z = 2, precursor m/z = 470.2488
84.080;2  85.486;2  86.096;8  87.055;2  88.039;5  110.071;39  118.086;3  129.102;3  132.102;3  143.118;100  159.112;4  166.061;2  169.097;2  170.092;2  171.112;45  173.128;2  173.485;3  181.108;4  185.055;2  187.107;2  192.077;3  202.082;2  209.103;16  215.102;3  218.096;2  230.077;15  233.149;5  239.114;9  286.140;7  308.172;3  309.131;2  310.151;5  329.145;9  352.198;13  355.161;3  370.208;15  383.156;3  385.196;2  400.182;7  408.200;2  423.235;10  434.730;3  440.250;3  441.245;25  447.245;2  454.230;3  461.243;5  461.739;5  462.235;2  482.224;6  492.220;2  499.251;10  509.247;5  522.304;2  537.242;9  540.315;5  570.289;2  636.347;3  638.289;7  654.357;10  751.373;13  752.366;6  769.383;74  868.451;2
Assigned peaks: imm(L/I) at 86.10, imm(N) at 87.06, imm(D) at 88.04, imm(H) at 110.07, y1 at 132.10, a2 at 143.12, b2 at 171.11, internal-AH-CO at 181.11, internal-VD-CO at 187.11, internal-DN-CO at 202.08, internal-AH at 209.10, internal-VD at 215.10, internal-DN at 230.08, y2 at 233.15, internal-HT at 239.11, b3 at 286.14, internal-VAH at 308.17, internal-AHT at 310.15, internal-VDN at 329.15, y3-H2O at 352.20, y3 at 370.21, b4-NH3 at 383.16, y7 2+ at 385.20, b4 at 400.18, y4-H2O at 423.24, y8 2+ at 434.73, y4 at 441.25, precursor-H2O 2+ at 461.24, precursor-NH3 2+ at 461.74, b5-NH3 at 482.22, b5 at 499.25, y5-H2O at 522.30, y5 at 540.32, b6 at 570.29, y6-H2O at 636.35, y6 at 654.36, y7-H2O at 751.37, y7 at 769.38, y8 at 868.45
Interpretation: AVDNVAHTI (0.99)
Molecular formula: C40H66N12O14
Calculated monoisotopic mass: 938.4821 Da
Error: +1.0 ppm
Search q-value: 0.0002
Protein's organism: Homo sapiens
Observed mass: 938.483 Da
Order not fixed by the main ion series: none

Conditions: This sample is of Homo sapiens origin. The sample: run type: fraction series; strain: SK-N-MC expressing HLA-A*02:01; material: cells; health: Ewing sarcoma; treatment: interferon gamma; dose: 100 IU/mL; time: 24 h; extract: HLA class I peptides (bb7.2 immunoprecipitation); fraction: 3. These are peptides measured without any protease digest. Spectra were acquired by HCD fragmentation; the instrument was Orbitrap Fusion.